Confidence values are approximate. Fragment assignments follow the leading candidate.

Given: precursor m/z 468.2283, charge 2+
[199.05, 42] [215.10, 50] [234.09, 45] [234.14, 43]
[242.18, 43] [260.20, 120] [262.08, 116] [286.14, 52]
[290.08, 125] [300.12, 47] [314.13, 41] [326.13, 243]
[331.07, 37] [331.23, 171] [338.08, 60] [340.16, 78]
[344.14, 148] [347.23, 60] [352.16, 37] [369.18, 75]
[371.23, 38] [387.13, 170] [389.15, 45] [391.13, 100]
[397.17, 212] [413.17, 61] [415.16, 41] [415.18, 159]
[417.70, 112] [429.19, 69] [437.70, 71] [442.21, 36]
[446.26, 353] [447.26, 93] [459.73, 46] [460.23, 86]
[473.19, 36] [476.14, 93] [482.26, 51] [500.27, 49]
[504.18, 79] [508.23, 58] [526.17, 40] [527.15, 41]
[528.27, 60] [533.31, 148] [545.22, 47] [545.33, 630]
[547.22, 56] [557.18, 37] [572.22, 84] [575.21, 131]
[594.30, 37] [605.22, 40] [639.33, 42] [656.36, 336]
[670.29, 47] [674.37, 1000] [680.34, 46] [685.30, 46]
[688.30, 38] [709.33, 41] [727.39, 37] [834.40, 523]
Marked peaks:
y6+	674.37
y5+	545.33
y7+	834.40
y4+	446.26
y6-H2O+	656.36
int EVD-H2O	326.13
y3+	331.23
int EVDA	415.18
int EVD	344.14
int C(cam)E	290.08
y2+	260.20
b2+	262.08
y7++	417.70
b3+	391.13
int C(cam)EVD	504.18
int VDA	286.14
int VD	215.10
int C(cam)EV	389.15
a2+	234.09
b5+	605.22
Best hit: TC(cam)EVDALK
Match confidence: 99%
Modified residues: carbamidomethylation on C2 | Molecular formula: C38H66N10O15S | Monoisotopic mass: 934.4430 Da | Share of listed intensity explained: 62% | Bond coverage: 6 of 7 | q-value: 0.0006 | Protein match: Vimentin (VIM, P08670) | Order not shown by the fragments: L7-K8

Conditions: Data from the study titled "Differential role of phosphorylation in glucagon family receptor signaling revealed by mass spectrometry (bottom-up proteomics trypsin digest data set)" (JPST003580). Source species: Homo sapiens. For digestion, trypsin was used.